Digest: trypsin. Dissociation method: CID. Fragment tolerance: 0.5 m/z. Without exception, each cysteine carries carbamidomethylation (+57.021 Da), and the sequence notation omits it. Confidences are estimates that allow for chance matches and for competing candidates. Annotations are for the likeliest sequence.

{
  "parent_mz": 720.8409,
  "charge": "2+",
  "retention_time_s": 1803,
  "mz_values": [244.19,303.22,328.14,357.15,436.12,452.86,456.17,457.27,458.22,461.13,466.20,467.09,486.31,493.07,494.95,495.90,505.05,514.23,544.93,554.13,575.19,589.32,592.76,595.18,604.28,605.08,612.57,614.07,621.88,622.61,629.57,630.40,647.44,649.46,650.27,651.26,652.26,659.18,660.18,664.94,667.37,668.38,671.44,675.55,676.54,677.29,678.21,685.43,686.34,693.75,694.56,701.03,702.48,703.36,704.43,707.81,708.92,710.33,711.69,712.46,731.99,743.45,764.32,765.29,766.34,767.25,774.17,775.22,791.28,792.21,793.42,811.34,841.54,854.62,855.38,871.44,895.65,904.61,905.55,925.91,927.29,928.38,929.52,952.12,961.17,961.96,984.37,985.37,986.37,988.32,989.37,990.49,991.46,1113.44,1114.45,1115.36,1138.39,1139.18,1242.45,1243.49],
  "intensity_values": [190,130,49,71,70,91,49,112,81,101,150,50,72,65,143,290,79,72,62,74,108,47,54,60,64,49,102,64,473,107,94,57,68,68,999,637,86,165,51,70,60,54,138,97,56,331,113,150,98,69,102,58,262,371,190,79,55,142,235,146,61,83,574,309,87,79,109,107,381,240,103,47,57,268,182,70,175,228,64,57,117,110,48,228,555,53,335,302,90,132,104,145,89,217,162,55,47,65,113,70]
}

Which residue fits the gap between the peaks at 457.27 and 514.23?
Gap of 56.96 observed, consistent with residue mass 57.02 for glycine (G).

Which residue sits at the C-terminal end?
R (arginine).

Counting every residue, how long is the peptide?
Length: 13 residues.

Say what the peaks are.
- y(3) +GAR, 303.22
- y(4) +Y, 466.20
- y(6) +PS, 650.27
- y(7) +N, 764.32
- y(8) +Y, 927.29
- y(9) +G, 984.37
- y(10) +E, 1113.44
- y(11) +E, 1242.45
- y(11)²⁺, 621.88
- y(12)²⁺ +V, 671.44
- b(3) +VVE, 328.14
- b(4) +E, 457.27
- b(5) +G, 514.23
- b(6) +Y, 677.29
- b(7) +N, 791.28
- b(10) +PSY, 1138.39
- b(6)-H2O, 659.18
- b(8)-NH3, 871.44
- a(5), 486.31
- precursor-H2O²⁺, 711.69
- y(4) iso1, 467.09
- b(6)-H2O iso1, 660.18
- b(6) iso1, 678.21
- y(7) iso1, 765.29
- b(7) iso1, 792.21
- y(10) iso1, 1114.45
- y(11) iso1, 1243.49

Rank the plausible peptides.
VVEEGYNPSYGAR (99%)

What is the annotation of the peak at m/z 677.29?
The signal at m/z 677.29 is annotated b(6): the first 6 residues (VVEEGY), charge 1+.